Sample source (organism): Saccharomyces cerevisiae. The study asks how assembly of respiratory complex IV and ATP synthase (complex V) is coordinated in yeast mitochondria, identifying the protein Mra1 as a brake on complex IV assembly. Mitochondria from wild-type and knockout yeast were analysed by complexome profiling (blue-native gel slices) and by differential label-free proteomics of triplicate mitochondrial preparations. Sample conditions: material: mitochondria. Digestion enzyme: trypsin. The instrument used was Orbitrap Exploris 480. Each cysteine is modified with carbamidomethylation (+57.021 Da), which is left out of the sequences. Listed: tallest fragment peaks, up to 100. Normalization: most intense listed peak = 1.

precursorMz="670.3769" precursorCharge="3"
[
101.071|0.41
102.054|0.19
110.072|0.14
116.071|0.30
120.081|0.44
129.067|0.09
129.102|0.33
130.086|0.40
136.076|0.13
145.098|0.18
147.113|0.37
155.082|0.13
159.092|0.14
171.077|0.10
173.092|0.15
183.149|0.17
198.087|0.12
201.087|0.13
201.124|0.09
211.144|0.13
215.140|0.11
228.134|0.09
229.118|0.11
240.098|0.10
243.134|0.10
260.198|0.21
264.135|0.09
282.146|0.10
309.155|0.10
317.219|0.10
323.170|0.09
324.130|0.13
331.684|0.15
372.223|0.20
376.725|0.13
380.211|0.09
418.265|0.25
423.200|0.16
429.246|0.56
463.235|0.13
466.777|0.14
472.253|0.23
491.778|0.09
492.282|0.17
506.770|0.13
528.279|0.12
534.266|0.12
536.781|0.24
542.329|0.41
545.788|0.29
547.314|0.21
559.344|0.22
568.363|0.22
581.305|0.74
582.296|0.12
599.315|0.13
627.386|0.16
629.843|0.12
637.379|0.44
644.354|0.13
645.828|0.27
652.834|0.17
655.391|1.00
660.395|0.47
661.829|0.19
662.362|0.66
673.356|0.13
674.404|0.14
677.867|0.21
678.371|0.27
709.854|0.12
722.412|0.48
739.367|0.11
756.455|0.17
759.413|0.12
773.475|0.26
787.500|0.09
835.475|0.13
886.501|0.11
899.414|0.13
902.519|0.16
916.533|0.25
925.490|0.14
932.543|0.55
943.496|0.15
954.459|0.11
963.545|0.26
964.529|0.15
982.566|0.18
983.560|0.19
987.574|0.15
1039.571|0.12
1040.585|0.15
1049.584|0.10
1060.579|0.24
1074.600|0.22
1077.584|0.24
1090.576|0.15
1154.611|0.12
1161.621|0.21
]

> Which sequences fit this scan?
IRNLASPPNNPIYGLELK
Certainty: very strong, 98%

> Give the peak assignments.
147.113 [y1] | 260.198 [y2] | 559.344 [y5] | 722.412 [y6] | 932.543 [y8] | 466.777 [y8++] | 677.867 [y12++] | 568.363 [b5] | 655.391 [b6] | 376.725 [b7++] | 963.545 [b9] | 1077.584 [b10] | 644.354 [b12++] | 129.102 [y1-H2O] | 130.086 [y1-NH3] | 542.329 [y5-NH3] | 637.379 [b6-H2O] | 1049.584 [a10] | 264.135 [int. SPP-H2O] | 282.146 [int. SPP] | 309.155 [int. PPN] | 423.200 [int. PPNN] | 673.356 [int. PIYGLE] | 102.054 [imm. E] | 136.076 [imm. Y] | 678.371 [y12++ iso1]

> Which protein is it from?
Mitochondrial escape protein 2 (YME2, P32843), residues 112 to 129.

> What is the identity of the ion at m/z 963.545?
The ion observed at m/z 963.545 is b9. It represents the first 9 residues (IRNLASPPN), charge 1+.

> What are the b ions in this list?
b5, b6, b7, b9, b10 and b12.